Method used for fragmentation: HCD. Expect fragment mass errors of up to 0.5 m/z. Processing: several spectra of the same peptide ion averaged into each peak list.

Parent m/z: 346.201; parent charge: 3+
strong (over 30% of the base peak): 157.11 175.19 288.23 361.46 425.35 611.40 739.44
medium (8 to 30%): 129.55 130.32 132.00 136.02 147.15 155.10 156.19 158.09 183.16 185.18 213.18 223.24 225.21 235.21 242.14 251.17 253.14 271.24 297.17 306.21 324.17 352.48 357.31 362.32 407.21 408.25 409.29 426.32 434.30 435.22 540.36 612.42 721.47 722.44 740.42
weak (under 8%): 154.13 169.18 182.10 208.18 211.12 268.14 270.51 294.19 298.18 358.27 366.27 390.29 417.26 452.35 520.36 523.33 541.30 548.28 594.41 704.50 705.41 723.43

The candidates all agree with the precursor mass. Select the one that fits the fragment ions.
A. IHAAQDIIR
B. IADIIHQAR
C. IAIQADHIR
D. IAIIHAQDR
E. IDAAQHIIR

C.

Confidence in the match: confident
Explained peaks: 157.11 a2 or y1-18; 425.35 y3; 611.40 y5; 175.19 y1; 739.44 y6; 288.23 y2; 722.44 y6-17; 540.36 y4; 185.18 b2; 740.42 y6 13C; 721.47 y6-18 or a7; 306.21 y5^2; 723.43 y6-17 13C; 523.33 y4-17; 366.27 b7-18^2; 541.30 y4 13C